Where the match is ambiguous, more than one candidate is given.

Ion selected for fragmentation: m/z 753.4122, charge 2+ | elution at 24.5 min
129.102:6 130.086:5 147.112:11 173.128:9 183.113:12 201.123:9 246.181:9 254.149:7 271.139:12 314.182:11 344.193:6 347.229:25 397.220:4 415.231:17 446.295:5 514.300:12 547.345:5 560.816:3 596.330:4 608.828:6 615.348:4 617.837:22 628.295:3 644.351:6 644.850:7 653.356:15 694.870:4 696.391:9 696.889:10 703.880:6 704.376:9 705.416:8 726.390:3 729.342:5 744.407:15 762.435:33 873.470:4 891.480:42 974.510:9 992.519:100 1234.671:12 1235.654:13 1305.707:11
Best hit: VTAK[GG]TEGGTTVTVK (0.99)
PTMs: a diglycine remnant of ubiquitin on K4; Chemical formula: C63H112N18O24; Calculated monoisotopic mass: 1504.8097 Da; Bond coverage: 12 of 13; Source protein: Myosin-1 (Myh1, Q5SX40); Protein positions: 60-73; Taxon: Mus musculus; Measured neutral mass: 1504.810 Da
Ions assigned: 129.102 is y1-H2O, 130.086 is y1-NH3, 147.112 is y1, 173.128 is a2, 183.113 is b2-H2O, 201.123 is b2, 246.181 is y2, 254.149 is b3-H2O, 314.182 is internal AK[GG], 344.193 is internal K[GG]T, 347.229 is y3, 397.220 is internal TAK[GG]-H2O, 415.231 is internal TAK[GG], 446.295 is y4, 514.300 is b4, 547.345 is y5, 608.828 is y11-H2O(2+), 615.348 is b5, 617.837 is y11(2+), 644.351 is y12-H2O(2+), 644.850 is y12-NH3(2+), 653.356 is y12(2+), 694.870 is y13-H2O(2+), 703.880 is y13(2+), 704.376 is y13(2+) iso1, 705.416 is y7, 744.407 is precursor-H2O(2+), 762.435 is y8, 873.470 is y9-H2O, 891.480 is y9, 974.510 is y10-H2O, 992.519 is y10, 1234.671 is y11, 1305.707 is y12

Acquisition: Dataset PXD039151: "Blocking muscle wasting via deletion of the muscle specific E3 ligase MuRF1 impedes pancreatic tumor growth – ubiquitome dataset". The biological material was derived from Mus musculus. Sample details: material: tibialis anterior muscle (pooled); extract: diGly (K-ε-GG) ubiquitin remnant peptide enrichment. Peptides were produced with trypsin as the protease. Tandem mass spectra were obtained on Orbitrap Fusion Lumos by means of HCD fragmentation.